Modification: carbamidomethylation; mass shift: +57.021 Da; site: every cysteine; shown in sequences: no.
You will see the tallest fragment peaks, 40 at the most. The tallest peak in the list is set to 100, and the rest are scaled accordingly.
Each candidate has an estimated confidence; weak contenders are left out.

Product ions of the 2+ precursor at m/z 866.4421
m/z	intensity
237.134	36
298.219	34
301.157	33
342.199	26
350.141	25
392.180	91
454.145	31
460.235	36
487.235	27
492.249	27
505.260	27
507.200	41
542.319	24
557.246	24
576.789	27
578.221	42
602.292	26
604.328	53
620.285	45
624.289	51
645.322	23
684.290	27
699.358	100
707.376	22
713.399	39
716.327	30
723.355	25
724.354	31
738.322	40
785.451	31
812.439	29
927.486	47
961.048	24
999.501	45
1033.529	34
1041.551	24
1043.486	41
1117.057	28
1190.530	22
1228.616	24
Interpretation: LDYLDLYLVHWPQG 99%
Modifications: none | Mass error: +1.6 ppm | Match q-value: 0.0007 | Taxon: Mus musculus | Neutral mass: 1730.870 Da
Fragment ions:
237.134	36	n/a
298.219	34	n/a
301.157	33	n/a
342.199	26	internal LDL
350.141	25	n/a
392.180	91	b3
454.145	31	n/a
460.235	36	n/a
487.235	27	y4
492.249	27	n/a
505.260	27	b4
507.200	41	n/a
542.319	24	n/a
557.246	24	n/a
576.789	27	n/a
578.221	42	n/a
602.292	26	b5-H2O
604.328	53	n/a
620.285	45	b5
624.289	51	y5
645.322	23	n/a
684.290	27	n/a
699.358	100	n/a
707.376	22	b11-H2O²⁺
713.399	39	n/a
716.327	30	n/a
723.355	25	y6
724.354	31	n/a
738.322	40	n/a
785.451	31	n/a
812.439	29	n/a
927.486	47	n/a
961.048	24	n/a
999.501	45	y8
1033.529	34	n/a
1041.551	24	n/a
1043.486	41	n/a
1117.057	28	n/a
1190.530	22	n/a
1228.616	24	n/a

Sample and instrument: Sample from Mus musculus. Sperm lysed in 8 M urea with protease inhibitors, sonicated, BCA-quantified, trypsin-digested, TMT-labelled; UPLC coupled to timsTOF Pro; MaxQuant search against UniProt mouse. Experimental condition: material: sperm from caudal epididymis; time: 8 weeks old; multiplexed genotypes: Tmem232 knockout and wild type. The peptides result from digestion with trypsin. The mass spectrometer was timsTOF Pro. Peaks come from MaxQuant's processed lists, in which most multiply charged fragments are given as 1+.